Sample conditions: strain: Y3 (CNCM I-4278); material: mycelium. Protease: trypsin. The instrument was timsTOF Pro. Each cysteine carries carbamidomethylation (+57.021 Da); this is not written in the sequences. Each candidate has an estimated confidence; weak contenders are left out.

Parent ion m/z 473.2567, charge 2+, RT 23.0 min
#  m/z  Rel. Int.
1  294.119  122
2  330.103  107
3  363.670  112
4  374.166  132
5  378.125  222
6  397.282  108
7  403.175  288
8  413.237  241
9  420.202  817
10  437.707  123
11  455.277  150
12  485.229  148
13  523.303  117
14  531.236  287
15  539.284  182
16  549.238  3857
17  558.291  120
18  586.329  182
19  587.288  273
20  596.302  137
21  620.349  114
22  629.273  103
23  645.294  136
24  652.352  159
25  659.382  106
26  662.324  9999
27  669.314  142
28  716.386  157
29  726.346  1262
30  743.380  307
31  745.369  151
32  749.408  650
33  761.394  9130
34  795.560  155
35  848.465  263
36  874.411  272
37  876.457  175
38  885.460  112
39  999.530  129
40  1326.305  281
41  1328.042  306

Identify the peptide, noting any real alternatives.
ALVLEMNR (99%)

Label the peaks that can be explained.
420.20 (y(3)) | 549.24 (y(4)) | 662.32 (y(5)) | 761.39 (y(6)) | 397.28 (b(4)) | 403.18 (y(3)-NH3) | 531.24 (y(4)-H2O) | 645.29 (y(5)-NH3) | 743.38 (y(6)-H2O)

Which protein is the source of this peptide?
Dipeptidase (PDIGIT_LOCUS15191, A0A9W4XV87), residues 265 to 272.

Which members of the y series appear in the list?
y3, y4, y5 and y6.

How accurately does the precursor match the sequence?
That is an error of -13.2 ppm, since the calculated m/z is 473.2629.